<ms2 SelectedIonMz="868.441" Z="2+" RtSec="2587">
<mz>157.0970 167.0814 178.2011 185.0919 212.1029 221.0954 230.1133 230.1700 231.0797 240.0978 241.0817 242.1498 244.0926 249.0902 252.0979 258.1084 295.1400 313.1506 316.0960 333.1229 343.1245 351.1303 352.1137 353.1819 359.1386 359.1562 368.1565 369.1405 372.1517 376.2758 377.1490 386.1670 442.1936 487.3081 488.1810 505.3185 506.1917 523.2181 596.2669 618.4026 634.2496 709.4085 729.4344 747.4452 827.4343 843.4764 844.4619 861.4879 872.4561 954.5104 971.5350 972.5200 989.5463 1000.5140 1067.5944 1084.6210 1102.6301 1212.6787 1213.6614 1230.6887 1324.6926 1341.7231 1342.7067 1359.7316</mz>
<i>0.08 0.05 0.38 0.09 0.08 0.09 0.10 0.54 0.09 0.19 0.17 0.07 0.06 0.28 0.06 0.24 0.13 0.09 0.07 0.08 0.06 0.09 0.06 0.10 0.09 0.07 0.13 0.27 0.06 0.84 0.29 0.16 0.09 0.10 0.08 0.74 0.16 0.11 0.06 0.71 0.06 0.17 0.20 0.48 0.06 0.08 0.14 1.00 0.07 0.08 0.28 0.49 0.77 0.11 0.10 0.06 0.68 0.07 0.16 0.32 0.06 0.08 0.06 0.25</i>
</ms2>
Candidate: M[Oxidation]TQEQLQNELEK[TMT6plex] (prob. 99%)
Modifications: oxidation on M1 and a TMT 6/10/11-plex tag on K12; Monoisotopic mass: 1734.8661 Da; Cleavages seen: 10 of 11; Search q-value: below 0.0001; Precursor neutral mass: 1734.867 Da; Order not shown by the fragments: M1-T2
Explained peaks: {"861.49": "y5", "376.28": "y1", "989.55": "y6", "505.32": "y2", "618.40": "y3", "1102.63": "y7", "230.17": "tag ion", "972.52": "y6-NH3", "747.45": "y4", "1230.69": "y8", "377.15": "b3", "249.09": "b2", "971.54": "y6-H2O", "1359.73": "y9", "258.11": "int(QE)", "729.43": "y4-H2O", "240.10": "int(QE-H2O)", "1213.66": "y8-NH3", "506.19": "b4", "386.17": "int(QEQ)", "844.46": "y5-NH3", "368.16": "int(QEQ-H2O)", "487.31": "y2-H2O", "230.11": "int(TQ)", "313.15": "b3-CH4SO", "185.09": "b2-CH4SO", "442.19": "b4-CH4SO", "359.14": "b3-H2O", "221.10": "a2", "231.08": "b2-H2O", "488.18": "b4-H2O", "212.10": "int(TQ-H2O)", "843.48": "y5-H2O", "1341.72": "y9-H2O", "1212.68": "y8-H2O", "242.15": "int(QL)", "359.16": "int(TQE)", "1342.71": "y9-NH3", "634.25": "b5", "1084.62": "y7-H2O", "244.09": "int(NE)", "372.15": "int(QNE)"}

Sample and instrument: Organism(s): Mus musculus. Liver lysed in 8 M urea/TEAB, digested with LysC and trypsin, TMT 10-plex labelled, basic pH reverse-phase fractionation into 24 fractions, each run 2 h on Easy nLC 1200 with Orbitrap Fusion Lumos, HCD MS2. Sample conditions: run type: fraction series; material: liver; genotype: Hlcs floxed; time: 24 h fasted; tmt mix: eGFP-injected control and iCre-injected Hlcs liver knockout; fraction: 14. Proteolysis: trypsin. Spectra were acquired by HCD fragmentation; the instrument was Orbitrap Fusion Lumos.